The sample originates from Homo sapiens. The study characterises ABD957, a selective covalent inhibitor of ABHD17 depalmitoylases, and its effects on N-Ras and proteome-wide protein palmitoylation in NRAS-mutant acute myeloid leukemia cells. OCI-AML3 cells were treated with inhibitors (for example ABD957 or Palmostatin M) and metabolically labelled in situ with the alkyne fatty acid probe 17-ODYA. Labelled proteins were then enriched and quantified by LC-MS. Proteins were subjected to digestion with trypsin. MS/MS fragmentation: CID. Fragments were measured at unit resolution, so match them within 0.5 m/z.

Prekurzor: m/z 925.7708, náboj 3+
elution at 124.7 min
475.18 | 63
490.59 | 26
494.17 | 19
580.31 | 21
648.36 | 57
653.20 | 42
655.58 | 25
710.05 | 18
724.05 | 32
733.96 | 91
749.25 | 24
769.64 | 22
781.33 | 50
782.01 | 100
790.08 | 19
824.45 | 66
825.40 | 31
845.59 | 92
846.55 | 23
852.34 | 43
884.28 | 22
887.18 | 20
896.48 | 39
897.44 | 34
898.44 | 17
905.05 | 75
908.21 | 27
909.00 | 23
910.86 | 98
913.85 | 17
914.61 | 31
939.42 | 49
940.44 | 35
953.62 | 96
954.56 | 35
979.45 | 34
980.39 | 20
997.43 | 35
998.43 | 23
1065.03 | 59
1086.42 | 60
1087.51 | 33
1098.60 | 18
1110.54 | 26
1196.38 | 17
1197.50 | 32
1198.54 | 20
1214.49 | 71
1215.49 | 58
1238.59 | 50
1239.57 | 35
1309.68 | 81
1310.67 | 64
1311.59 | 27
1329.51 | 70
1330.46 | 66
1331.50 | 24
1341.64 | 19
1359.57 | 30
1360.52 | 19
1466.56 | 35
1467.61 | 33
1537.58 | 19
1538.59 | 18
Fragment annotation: 580.31 is y6 | 824.45 is y8 +PF | 939.42 is y9 +S[Formyl] | 1086.42 is y10 +F | 1214.49 is y11 +Q | 1329.51 is y12 +D | 1466.56 is y13 +H | 733.96 is y13^2 | 1537.58 is y14 +A | 769.64 is y14^2 | 710.05 is y19^3 | 648.36 is b4 | 749.25 is b5 +T | 896.48 is b6 +F | 997.43 is b7 +T | 1110.54 is b8 +L | 1238.59 is b9 +Q | 1309.68 is b10 +A | 655.58 is b10^2 | 724.05 is b11^2 +H | 781.33 is b12^2 +D | 845.59 is b13^2 +Q | 1098.60 is b17^2 | 979.45 is b7-18 | 825.40 is y8 M+1 | 980.39 is b7-18 M+1 | 998.43 is b7 M+1 | 1087.51 is y10 M+1 | 1215.49 is y11 M+1 | 1239.57 is b9 M+1 | 1310.67 is b10 M+1 | 1330.46 is y12 M+1 | 1467.61 is y13 M+1 | 1538.59 is y14 M+1
Top hit: [TMT6plex]-AMTDTFTLQAHDQFS[Formyl]PFSSSSGR
ID confidence: 75%
Not ruled out: something unlisted 25%
Precursor neutral mass: 2774.291 Da